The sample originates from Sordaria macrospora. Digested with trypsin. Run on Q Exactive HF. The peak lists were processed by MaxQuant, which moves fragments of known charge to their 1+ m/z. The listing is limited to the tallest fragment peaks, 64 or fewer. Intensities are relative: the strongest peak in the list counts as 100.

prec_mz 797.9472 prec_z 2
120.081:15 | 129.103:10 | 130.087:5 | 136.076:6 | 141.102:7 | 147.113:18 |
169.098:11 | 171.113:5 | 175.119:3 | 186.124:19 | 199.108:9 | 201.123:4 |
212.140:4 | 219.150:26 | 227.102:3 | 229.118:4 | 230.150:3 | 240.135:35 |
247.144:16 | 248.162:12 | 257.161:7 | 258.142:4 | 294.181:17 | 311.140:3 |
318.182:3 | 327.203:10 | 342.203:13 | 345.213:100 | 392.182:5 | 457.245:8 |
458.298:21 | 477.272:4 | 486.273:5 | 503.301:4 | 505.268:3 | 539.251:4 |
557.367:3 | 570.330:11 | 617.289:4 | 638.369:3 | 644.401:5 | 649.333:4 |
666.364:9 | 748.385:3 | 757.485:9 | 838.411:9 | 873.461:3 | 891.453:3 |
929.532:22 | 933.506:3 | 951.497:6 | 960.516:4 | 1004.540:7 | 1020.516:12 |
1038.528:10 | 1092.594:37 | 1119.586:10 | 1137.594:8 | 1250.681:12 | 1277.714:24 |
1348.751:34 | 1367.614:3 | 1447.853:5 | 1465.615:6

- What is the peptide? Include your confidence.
  FVAK[+57.0215]YGDLSVLPTK
How sure: fairly high
Also possible: none

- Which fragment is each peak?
  120.081: F immonium | 129.103: y_1-H2O | 130.087: y_1-NH3 | 136.076: Y immonium | 147.113: y_1 | 171.113: VA internal | 199.108: PT internal | 201.123: LS internal | 219.150: a_2 | 229.118: DL internal | 230.150: y_2-H2O | 247.144: b_2 | 248.162: y_2 | 257.161: AK[+57.0215] internal | 318.182: b_3 | 327.203: y_3-H2O | 345.213: y_3 | 458.298: y_4 | 486.273: b_4-NH3 | 503.301: b_4 | 557.367: y_5 | 638.369: a_5 | 644.401: y_6 | 649.333: b_5-NH3 | 666.364: b_5 | 757.485: y_7 | 838.411: b_7 | 929.532: y_9 | 951.497: b_8 | 1020.516: b_9-H2O | 1038.528: b_9 | 1092.594: y_10 | 1119.586: b_10-H2O | 1137.594: b_10 | 1250.681: b_11 | 1277.714: y_11 | 1348.751: y_12

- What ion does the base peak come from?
  The ion observed at m/z 345.213 is y_3. It represents the last 3 residues (PTK), charge 1+.

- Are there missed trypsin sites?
  Missed sites: 0.